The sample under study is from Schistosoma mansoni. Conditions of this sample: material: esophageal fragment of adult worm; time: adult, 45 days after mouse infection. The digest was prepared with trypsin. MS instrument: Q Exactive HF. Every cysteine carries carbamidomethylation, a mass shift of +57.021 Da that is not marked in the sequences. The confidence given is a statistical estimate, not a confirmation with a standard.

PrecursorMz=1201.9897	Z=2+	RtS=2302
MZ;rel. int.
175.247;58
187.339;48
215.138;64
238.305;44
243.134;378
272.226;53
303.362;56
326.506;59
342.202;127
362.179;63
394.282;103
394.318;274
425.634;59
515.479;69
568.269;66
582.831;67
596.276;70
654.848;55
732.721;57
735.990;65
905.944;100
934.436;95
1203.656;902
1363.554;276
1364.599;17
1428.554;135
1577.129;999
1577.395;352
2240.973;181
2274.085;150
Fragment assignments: 215.138 -> a2 | 243.134 -> b2 | 342.202 -> b3 | 1363.554 -> y12-CH4SO
Match: EIVINSCCPGYCDTDM[Oxidation]TSHK (prob. 60%)